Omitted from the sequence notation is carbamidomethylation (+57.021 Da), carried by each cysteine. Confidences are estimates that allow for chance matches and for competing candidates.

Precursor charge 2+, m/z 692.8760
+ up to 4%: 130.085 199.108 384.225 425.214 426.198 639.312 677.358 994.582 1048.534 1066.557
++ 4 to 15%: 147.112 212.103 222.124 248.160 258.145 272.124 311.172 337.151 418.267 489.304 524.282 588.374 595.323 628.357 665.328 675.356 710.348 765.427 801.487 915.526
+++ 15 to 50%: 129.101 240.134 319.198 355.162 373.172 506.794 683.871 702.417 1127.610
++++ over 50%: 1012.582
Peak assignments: y1 +K (147.112) | y2 +T (248.160) | y3 +A (319.198) | y4 +V (418.267) | y5 +A (489.304) | y6 +V (588.374) | y7 +N (702.417) | y8 +V (801.487) | y9 +N (915.526) | y10 +P (1012.582) | y10^2 (506.794) | y11 +D (1127.610) | y12^2 +K (628.357) | b2 +EK (258.145) | b3 +D (373.172) | b10 (1066.557) | y1-H2O (129.101) | y1-NH3 (130.085) | b2-H2O (240.134) | b3-H2O (355.162) | b6-H2O (665.328) | b10-H2O (1048.534) | prec-H2O^2 (683.871) | int(PN) (212.103) | int(PNV) (311.172) | int(VNVA) (384.225) | int(PNVN) (425.214) | int(DPNV) (426.198) | int(PNVNV) (524.282) | int(PNVNVA) (595.323)
Best candidate: EKDPNVNVAVATK, probability 99%
Precursor mass error: +1.2 ppm
Intensity explained: 90%
Bonds covered: 12 of 12
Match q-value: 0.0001
Observed mass: 1383.737 Da

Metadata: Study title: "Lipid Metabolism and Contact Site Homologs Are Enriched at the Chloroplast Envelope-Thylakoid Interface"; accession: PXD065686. The sample originates from Lathyrus oleraceus. Proteolysis was carried out with trypsin. Acquisition was done on Orbitrap Eclipse.